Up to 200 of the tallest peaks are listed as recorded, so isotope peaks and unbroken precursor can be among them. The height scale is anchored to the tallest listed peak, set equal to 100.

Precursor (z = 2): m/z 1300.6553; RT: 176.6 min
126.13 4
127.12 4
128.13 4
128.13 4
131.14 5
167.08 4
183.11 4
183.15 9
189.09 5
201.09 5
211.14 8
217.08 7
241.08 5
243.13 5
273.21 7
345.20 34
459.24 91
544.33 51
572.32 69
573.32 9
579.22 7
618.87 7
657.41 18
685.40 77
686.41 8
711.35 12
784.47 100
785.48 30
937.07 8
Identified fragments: 579.22 y6+, 345.20 b1+, 459.24 b2+, 572.32 b3+, 685.40 b4+, 784.47 b5+, 201.09 y2-H2O+, 544.33 a3+, 657.41 a4+, 183.15 internal PI-CO, 189.09 internal ES-CO, 211.14 internal PI, 217.08 internal ES, 243.13 internal LE, 711.35 internal PILEEE, 126.13 reporter, 127.12 reporter, 128.13 reporter, 128.13 reporter, 131.14 reporter, 573.32 b3+ M+1, 686.41 b4+ M+1, 785.48 b5+ M+1
Best match: [+229.1629]-DNLIVPILEEEVQNSVSGESEA
ID confidence: fairly confident
Modifications: a TMT 6/10/11-plex tag on the N-terminus
Mass error: -4.1 ppm
Intensity explained: 94%
Neutral mass: 2599.296 Da

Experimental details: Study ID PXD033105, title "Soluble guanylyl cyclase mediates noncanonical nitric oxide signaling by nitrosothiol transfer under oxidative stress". Organisms in this study: Mus musculus and Rattus norvegicus. Peptides were produced with trypsin as the protease. Note that the instrument was Q Exactive HF.